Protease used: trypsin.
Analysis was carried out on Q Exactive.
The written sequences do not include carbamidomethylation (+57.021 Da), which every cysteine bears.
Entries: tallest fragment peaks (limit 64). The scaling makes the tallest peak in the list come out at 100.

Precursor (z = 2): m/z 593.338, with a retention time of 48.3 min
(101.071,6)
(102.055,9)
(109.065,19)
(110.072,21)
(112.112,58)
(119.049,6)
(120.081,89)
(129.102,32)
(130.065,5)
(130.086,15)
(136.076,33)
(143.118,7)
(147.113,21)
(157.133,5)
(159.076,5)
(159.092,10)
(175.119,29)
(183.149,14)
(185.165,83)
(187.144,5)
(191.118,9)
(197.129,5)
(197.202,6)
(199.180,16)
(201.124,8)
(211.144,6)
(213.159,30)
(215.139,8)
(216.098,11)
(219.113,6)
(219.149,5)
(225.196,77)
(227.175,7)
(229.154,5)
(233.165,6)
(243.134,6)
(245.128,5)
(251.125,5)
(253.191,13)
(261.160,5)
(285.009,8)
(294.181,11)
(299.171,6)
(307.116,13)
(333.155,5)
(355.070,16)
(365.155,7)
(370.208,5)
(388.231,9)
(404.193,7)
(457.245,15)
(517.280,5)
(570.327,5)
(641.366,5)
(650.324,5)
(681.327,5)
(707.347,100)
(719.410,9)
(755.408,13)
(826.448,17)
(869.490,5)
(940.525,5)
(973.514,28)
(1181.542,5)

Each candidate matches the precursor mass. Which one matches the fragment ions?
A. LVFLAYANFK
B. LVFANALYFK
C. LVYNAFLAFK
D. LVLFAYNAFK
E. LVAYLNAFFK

Candidate B. The number of matched b and y ions is 5 for A, 9 for B, 4 for C, 4 for D and 5 for E.

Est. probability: 0.99
Annotated peaks: 120.081: imm F; 129.102: y1-H2O; 130.086: y1-NH3; 136.076: imm Y; 147.113: y1; 185.165: a2; 213.159: b2; 294.181: y2; 299.171: NAL internal; 333.155: FAN internal; 370.208: ANAL internal; 404.193: FANA internal; 457.245: y3; 570.327: y4; 641.366: y5; 755.408: y6; 826.448: y7; 973.514: y8